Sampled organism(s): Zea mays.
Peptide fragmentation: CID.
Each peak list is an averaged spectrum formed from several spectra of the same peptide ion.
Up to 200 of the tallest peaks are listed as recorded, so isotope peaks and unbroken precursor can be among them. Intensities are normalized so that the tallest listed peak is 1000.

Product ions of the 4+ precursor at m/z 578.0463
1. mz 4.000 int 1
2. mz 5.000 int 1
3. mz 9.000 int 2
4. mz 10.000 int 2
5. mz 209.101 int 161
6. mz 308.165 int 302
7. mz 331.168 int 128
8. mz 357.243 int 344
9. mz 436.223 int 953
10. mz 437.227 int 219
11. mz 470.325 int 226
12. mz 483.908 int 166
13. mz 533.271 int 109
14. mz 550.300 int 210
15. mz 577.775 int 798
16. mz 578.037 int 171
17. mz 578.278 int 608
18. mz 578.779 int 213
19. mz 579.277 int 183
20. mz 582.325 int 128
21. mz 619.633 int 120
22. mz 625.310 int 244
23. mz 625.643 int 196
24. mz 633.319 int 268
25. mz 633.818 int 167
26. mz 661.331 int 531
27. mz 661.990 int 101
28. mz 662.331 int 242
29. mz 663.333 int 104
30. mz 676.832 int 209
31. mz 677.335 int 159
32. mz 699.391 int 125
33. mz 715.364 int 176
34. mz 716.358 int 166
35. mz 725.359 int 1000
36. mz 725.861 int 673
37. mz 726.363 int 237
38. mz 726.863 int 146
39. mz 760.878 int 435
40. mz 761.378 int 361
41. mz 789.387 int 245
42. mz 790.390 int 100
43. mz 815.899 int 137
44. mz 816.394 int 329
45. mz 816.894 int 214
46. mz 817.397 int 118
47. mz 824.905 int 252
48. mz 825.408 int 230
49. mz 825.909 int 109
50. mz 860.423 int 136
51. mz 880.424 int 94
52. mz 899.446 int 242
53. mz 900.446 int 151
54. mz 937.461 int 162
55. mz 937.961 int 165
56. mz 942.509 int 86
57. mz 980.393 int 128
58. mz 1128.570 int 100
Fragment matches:
725.359 y13(2+)
436.223 b4
725.861 y13(2+) 13C
661.331 b6
760.878 y14(2+)
761.378 y14(2+) 13C
357.243 y3
816.394 y15-17(2+)
308.165 b3
633.319 y11(2+)
824.905 y15(2+)
789.387 b7
625.310 y17(3+)
662.331 b6 13C
726.363 y13(2+) 13C2
825.408 y15(2+) 13C
470.325 y4
437.227 b4 13C
816.894 y15-17(2+) 13C
676.832 y12(2+)
625.643 y17(3+) 13C
578.037 precursor(4+)
633.818 y11(2+) 13C
716.358 y13-18(2+)
483.908 y13(3+)
937.961 y17(2+) 13C
937.461 y17(2+)
209.101 b2
677.335 y12(2+) 13C
726.863 y13(2+) 13C3
815.899 y15-18(2+)
860.423 b8
331.168 b6(2+)
699.391 y6
817.397 y15-17(2+) 13C2
533.271 b5
825.909 y15(2+) 13C2
663.333 b6 13C2
1128.570 y10
790.390 b7 13C
880.424 y16-17(2+)
942.509 y8
Suggested sequence: AHVQPQQAPSHADKDNDLPIK
Est. probability: 99%
Mods: none | Monoisotopic mass: 2308.1560 Da